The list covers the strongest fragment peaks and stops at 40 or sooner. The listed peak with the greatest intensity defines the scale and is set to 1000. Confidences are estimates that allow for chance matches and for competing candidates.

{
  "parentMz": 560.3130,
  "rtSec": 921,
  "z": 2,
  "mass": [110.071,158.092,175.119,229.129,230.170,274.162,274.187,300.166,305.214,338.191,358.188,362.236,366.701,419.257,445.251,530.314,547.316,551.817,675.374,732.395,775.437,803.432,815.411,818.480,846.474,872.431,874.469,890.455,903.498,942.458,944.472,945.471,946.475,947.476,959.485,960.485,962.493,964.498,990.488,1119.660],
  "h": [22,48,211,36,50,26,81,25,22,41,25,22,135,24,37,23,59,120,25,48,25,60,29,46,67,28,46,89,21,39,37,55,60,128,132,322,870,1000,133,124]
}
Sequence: (+304.21)-GGQQGAAAR
Probability correct: 0.90
Mods: a TMTpro tag on the N-terminus
Elemental formula: C39[13C]7H79N15[15N]2O15
Calculated mass: 1118.6117 Da
Precursor error: -0.2 ppm
Intensity explained: 17%
Bonds covered: 8 of 8
Protein match: Homeobox protein MOX-2 (Meox2, P32443)
Position in protein: 246-254
Taxon: Mus musculus
Observed mass: 1118.611 Da
Order not shown by the fragments: none
Fragment annotation: 175.12 [y1], 846.47 [a7], 803.43 [b6], 547.32 [b3], 158.09 [y1-17], 732.40 [b5], 874.47 [b7], 445.25 [y5], 229.13 [y2-17], 675.37 [b4], 300.17 [y3-17], 775.44 [a6], 419.26 [b2], 362.24 [b1], 305.21 [intact tag]

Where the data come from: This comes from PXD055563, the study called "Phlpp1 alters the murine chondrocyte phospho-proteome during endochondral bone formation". The sample material stems from Mus musculus. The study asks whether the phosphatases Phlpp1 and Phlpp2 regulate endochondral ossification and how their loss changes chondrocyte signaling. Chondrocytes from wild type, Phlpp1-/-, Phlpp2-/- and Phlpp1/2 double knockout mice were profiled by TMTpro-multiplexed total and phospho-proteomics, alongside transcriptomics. The sample: material: chondrocytes; extract: total protein (unenriched); fraction: 04. The peptides result from digestion with trypsin. Spectrometer: Orbitrap Fusion Lumos.